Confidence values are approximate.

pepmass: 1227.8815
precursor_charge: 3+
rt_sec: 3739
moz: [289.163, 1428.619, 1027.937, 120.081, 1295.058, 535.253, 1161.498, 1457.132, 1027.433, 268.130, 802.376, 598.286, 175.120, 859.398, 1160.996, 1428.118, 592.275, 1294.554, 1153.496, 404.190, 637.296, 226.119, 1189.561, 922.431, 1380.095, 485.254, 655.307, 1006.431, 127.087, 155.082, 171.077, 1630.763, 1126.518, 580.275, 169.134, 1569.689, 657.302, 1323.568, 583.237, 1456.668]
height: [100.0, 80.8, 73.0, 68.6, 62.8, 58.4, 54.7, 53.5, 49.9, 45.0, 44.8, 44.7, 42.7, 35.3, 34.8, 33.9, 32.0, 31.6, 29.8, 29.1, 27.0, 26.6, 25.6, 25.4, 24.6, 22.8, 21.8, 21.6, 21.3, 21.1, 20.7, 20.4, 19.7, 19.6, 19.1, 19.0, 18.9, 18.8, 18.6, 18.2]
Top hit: GSQGSQGPAGPP[Oxidation]GPP[Oxidation]GPP[Oxidation]GPP[Oxidation]GPSGGGYDFGYEGDFYR (confidence 35%)
Observed mass: 3680.623 Da
Matched peaks:
- 1428.619: y(28)++ 13C
- 1027.937: y(19)++ 13C
- 120.081: Imm-F
- 1295.058: y(25)++ 13C
- 535.253: PP[Oxidation]GPP[Oxidation]G internal
- 1161.498: y(22)++ 13C
- 1027.433: y(19)++
- 268.130: GPP[Oxidation] internal
- 175.120: y(1)
- 1160.996: y(22)++
- 1428.118: y(28)++
- 1294.554: y(25)++
- 1153.496: y(9)
- 226.119: GPA internal
- 485.254: y(3)
- 1006.431: y(8)
- 657.302: y(5)

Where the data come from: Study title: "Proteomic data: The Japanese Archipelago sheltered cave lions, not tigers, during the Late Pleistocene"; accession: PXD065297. Sample details: organism: Panthera tigris; material: bone; setting: modern museum specimen; extract: ammonium bicarbonate extraction, trypsin digestion. Cleavage enzyme: trypsin. Instrument: Orbitrap Exploris 480, HCD.